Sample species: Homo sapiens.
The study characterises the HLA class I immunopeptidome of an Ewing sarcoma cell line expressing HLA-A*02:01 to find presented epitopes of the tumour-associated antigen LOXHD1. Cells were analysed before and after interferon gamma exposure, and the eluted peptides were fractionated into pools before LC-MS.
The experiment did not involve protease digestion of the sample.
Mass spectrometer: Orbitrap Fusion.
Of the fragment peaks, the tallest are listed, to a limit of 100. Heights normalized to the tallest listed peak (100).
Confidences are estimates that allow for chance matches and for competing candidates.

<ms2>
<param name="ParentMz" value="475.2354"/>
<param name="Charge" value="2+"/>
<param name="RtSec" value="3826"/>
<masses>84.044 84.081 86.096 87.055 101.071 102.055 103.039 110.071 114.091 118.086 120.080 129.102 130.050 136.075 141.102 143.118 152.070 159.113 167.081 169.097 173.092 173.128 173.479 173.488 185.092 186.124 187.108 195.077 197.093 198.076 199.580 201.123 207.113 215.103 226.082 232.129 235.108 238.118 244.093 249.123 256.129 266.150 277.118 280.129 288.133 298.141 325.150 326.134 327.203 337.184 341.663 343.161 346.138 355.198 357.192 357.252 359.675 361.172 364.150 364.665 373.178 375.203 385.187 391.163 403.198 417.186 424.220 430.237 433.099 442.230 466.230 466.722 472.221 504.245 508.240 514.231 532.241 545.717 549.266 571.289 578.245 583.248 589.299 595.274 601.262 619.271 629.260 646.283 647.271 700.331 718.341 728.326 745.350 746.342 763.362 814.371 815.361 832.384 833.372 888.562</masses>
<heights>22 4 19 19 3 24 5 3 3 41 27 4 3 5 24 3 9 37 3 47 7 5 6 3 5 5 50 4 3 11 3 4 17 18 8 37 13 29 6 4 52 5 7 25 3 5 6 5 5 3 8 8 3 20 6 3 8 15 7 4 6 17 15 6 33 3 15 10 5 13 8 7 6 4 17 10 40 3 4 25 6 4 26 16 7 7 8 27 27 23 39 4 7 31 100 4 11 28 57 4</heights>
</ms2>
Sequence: VSPASFENV
Est. probability: 0.99
Modified residues: none
Formula: C42H64N10O15
Monoisotopic mass: 948.4553 Da
Precursor error: +1.0 ppm
Matched intensity: 75%
Backbone bonds with an ion: 6 of 8
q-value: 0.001
Observed mass: 948.456 Da
Ions assigned:
y1	118.086
y2	232.129
y3	361.172
y4	508.240
y5	595.274
y7	763.362
b2	187.108
b4	355.198
b5	442.230
b6	589.299
b7	718.341
b8	832.384
y2-NH3	215.103
y3-H2O	343.161
y5-NH3	578.245
y7-H2O	745.350
y7-NH3	746.342
y8-NH3	833.372
b2-H2O	169.097
b3-H2O	266.150
b4-H2O	337.184
b5-H2O	424.220
b6-H2O	571.289
b7-H2O	700.331
b8-H2O	814.371
b8-NH3	815.361
a2	159.113
a4	327.203
p-H2O++	466.230
p-NH3++	466.722
internal-SP-H2O	167.081
internal-SP	185.092
internal-SF-CO	207.113
internal-EN-H2O	226.082
internal-SF	235.108
internal-SPA-H2O	238.118
internal-EN	244.093
internal-FE-CO	249.123
internal-SPA	256.129
internal-FE	277.118
internal-SFE-H2O	346.138
internal-SFE	364.150
internal-FEN	391.163
internal-PASF	403.198
internal-PASFE	532.241
internal-PASFEN	646.283
imm E-H2O	84.044
imm N	87.055
imm E	102.055
imm F	120.080